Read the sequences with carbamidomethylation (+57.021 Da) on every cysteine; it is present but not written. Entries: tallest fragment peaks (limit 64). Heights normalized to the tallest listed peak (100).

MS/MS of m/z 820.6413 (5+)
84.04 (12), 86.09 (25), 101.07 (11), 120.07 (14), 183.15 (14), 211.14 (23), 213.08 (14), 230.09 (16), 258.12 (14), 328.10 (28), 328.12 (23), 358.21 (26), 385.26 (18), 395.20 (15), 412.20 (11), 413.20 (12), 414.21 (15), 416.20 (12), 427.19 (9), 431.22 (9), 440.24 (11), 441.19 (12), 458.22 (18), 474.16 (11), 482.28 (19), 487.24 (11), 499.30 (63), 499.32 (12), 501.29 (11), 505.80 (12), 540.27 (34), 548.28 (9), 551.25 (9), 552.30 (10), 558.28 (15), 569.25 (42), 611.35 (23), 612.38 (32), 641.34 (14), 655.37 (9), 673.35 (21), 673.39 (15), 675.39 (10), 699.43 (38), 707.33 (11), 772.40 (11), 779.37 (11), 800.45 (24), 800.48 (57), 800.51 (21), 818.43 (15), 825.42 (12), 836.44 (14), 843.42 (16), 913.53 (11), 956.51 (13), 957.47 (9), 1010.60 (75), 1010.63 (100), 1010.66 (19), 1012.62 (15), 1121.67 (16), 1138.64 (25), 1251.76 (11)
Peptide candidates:
- AWQTATTTLNASNLIYPIFVTDVPDDIQPITSLPGVAR - weak, 60%
Fragment assignments: y(10) 1010.60, y(5) 499.30, y(8) 800.48, int(PDDIQ) 569.25, y(6) 612.38, int(PIF) 358.21, y(11) 1138.64, y(5)-NH3 482.28, b(8)-H2O 843.42, int(PDDI) 441.19, y(10)^2+ 505.80, b(4) 487.24, y(9) 913.53, y(12) 1251.76, y(13)-NH3^2+ 675.39, b(9)-NH3 957.47

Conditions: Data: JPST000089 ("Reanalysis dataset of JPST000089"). The sample was obtained from Homo sapiens. Peptides were identified with three search engines combined by a search-engine-independent score at 1% false discovery rate. Runs appear to be repeated analyses of one cell line without experimental groups. Sample conditions: strain: TIG-120; material: dermal fibroblast cells. Peptides were generated by digestion with trypsin. Note that the instrument was TripleTOF 5600.